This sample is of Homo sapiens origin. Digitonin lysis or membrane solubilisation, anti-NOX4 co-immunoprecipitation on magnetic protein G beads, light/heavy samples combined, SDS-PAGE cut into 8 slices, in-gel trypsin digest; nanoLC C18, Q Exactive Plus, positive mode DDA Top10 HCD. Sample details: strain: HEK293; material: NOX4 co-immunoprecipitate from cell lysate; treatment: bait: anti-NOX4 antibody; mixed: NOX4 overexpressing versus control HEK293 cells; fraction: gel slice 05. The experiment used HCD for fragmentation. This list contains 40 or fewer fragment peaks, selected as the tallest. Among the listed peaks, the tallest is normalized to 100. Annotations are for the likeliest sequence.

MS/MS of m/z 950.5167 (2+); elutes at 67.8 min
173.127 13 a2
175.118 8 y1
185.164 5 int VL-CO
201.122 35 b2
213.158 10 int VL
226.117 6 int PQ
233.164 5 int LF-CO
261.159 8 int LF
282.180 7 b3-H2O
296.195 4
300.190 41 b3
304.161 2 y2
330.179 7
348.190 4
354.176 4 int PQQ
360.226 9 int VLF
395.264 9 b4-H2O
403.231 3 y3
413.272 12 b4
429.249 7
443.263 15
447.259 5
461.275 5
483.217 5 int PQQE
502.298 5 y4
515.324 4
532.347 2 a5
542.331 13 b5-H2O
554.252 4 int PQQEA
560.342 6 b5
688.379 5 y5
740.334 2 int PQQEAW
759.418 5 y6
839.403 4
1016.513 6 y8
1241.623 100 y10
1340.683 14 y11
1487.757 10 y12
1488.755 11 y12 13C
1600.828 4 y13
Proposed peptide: TVVLFVPQQEAWVVER 0.99
Monoisotopic mass: 1899.0254 Da